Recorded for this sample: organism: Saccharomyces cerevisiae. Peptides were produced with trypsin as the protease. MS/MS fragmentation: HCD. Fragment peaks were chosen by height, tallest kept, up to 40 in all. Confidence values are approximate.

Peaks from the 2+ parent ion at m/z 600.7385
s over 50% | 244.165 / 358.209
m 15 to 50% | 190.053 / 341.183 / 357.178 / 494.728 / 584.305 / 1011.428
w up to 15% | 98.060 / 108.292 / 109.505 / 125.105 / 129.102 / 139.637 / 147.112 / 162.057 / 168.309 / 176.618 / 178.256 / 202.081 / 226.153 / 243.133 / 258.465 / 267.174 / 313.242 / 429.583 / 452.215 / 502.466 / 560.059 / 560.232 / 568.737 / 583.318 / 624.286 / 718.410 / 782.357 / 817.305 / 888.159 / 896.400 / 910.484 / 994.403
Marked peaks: 147.112 is y1 +K, 624.286 is y6, 782.357 is y8 +GT, 896.400 is y9 +N, 1011.428 is y10 +D, 190.053 is b1 +(ac)-M(ox), 129.102 is y1-H2O, 994.403 is y10-NH3, 162.057 is a1
Proposed sequence: (ac)-M(ox)DNGTDSSTSK
Confidence in the match: very strong
Modifications: acetylation on the N-terminus and oxidation on M1; Elemental formula: C44H73N13O24S; Calculated mass: 1199.4612 Da; Backbone bonds with an ion: 5 of 10; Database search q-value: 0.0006; Stretches of unproven order: G4-T5, D6-S10